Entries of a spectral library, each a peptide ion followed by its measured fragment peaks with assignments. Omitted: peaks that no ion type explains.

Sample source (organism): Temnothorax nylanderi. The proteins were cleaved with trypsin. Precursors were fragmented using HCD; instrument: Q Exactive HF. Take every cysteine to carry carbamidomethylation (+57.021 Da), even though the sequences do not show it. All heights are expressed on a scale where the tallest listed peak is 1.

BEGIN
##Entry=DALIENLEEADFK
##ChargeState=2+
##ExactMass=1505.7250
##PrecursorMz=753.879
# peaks
300.156 <1.000> = b3
187.072 <0.826> = b2
1094.501 <0.714> = y9
294.182 <0.397> = y2
159.077 <0.330> = a2
1207.582 <0.260> = y10
480.246 <0.256> = y4
965.461 <0.255> = y8
199.181 <0.248> = internal LI-CO
738.328 <0.248> = y6
609.288 <0.227> = y5
243.134 <0.170> = internal IE
851.411 <0.169> = y7
1076.484 <0.161> = y9-H2O
357.177 <0.147> = internal IEN
409.209 <0.142> = y3
413.242 <0.092> = b4
227.176 <0.083> = internal LI
244.094 <0.082> = internal EN
228.134 <0.070> = internal NL
948.423 <0.070> = y8-NH3
215.141 <0.063> = internal IE-CO
316.116 <0.059> = internal EAD
339.164 <0.053> = internal IEN-H2O
591.280 <0.049> = y5-H2O
200.140 <0.048> = internal NL-CO
462.235 <0.046> = y4-H2O
185.129 <0.045> = internal AL
END
Confidence: 0.90

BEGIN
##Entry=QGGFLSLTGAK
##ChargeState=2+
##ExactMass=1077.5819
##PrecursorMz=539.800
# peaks
120.081 <1.000> = imm(F)
576.337 <0.648> = y6
530.794 <0.322> = prec-H2O 2+
689.418 <0.291> = y7
129.103 <0.277> = y1-H2O
147.113 <0.275> = y1
376.219 <0.205> = y4
275.171 <0.193> = y3
373.151 <0.172> = b4-NH3
130.086 <0.155> = y1-NH3
893.512 <0.098> = y9
201.123 <0.086> = y2-NH3
489.304 <0.086> = y5
950.529 <0.085> = y10
218.150 <0.074> = y2
200.140 <0.073> = y2-H2O
168.077 <0.065> = b2-H2O
END
Confidence: 0.99